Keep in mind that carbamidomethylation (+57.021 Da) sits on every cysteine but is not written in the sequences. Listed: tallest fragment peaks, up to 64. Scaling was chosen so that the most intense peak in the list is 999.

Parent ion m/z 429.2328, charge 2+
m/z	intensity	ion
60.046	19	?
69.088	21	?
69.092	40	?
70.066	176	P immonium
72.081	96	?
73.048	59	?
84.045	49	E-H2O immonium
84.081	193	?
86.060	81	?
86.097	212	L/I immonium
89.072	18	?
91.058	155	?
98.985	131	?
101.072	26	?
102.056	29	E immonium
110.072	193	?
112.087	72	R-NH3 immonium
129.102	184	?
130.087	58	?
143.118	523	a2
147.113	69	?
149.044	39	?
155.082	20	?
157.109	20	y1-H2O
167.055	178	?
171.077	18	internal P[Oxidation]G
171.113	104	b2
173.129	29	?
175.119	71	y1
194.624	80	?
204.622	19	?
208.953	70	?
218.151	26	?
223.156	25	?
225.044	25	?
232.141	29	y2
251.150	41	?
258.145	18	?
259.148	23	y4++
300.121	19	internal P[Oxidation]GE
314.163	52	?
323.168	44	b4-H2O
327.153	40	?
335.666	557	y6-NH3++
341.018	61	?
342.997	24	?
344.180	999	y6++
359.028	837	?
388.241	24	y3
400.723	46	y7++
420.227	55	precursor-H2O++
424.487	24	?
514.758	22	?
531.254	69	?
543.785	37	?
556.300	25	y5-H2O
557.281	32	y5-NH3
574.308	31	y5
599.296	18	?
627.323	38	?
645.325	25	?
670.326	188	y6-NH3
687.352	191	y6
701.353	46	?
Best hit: GLP[Oxidation]GERGR (90%)
Formula: C34H60N14O12; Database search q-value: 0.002; Neutral mass: 856.451 Da

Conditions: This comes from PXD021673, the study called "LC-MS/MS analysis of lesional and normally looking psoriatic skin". Source organism: Homo sapiens. Digestion was done with trypsin. Data were collected with HCD fragmentation on Q Exactive.